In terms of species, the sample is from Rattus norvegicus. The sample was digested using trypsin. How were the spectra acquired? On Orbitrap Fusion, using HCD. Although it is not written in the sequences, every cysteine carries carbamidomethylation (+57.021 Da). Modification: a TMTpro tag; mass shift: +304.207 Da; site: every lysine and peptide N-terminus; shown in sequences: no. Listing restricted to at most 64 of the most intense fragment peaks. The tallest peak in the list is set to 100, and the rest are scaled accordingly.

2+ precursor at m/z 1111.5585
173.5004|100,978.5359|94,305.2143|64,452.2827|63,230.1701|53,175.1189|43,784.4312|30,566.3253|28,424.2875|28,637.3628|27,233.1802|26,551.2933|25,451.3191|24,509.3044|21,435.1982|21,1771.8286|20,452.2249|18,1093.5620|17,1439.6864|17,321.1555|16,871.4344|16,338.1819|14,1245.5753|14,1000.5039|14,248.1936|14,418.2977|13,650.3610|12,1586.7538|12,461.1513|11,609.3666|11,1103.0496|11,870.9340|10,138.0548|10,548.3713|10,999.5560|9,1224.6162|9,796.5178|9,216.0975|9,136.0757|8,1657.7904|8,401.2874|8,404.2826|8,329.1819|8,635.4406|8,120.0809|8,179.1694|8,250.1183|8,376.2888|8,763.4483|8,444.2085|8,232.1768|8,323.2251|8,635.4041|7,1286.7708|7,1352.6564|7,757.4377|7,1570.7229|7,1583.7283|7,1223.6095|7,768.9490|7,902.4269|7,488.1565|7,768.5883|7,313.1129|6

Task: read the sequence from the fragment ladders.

With m/z 1111.5585 and charge 2+, the precursor has a neutral mass of 2221.102 Da.

The y series is read from the C-terminus and starts from water plus a proton (19.018):
y1 175.1189: +156.1011 = R
y2 338.1819: +163.0630 = Y
y3 452.2249: +114.0430 = N
y4 551.2933: +99.0684 = V
y5 650.3610: +99.0677 = V
y6 763.4483: +113.0873 = L/I
y8 978.5359: +215.0876 = a gap that could be N + T, or Q + S
y9 1093.5620: +115.0261 = D
Final y -> MH+: 1128.55 = an open gap

In the b series, reading runs from the N-terminus and begins at a proton (1.007):
b1 452.2827: +451.2754 = F with the terminal +304.21
b2 509.3044: +57.0217 = G
b3 566.3253: +57.0209 = G
b4 637.3628: +71.0375 = A
b5 784.4312: +147.0684 = F
b7 1000.5039: +216.0727 = a gap that could be D + T, or E + S

Joining the ladders at b 1000.5039 and y 1093.5620: 129.05 = E

From these steps alone: FGGAF<216.0727>ED<215.0876>LVVNYR. L stands for leucine or isoleucine, which have the same mass.

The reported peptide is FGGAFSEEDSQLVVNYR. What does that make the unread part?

216.0727 Da is SE, whose residues add up to 216.075.
215.0876 Da is SQ, whose residues add up to 215.091.
Peptide mass: 2221.098 Da (calculated).

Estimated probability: 99%
Identified fragments:
immonium F: 120.0809
immonium Y: 136.0757
y1: 175.1189
SQ internal: 216.0975
cleaved tag: 305.2143
y2-NH3: 321.1555
SQL internal: 329.1819
y2: 338.1819
a1: 424.2875
y3-NH3: 435.1982
DSQL internal: 444.2085
y3: 452.2249
b1: 452.2827
SEED internal: 461.1513
b2: 509.3044
y4: 551.2933
b3: 566.3253
a4: 609.3666
b4: 637.3628
y5: 650.3610
y6: 763.4483
b5: 784.4312
y8: 978.5359
b7: 1000.5039
y9: 1093.5620
parent-NH3^2: 1103.0496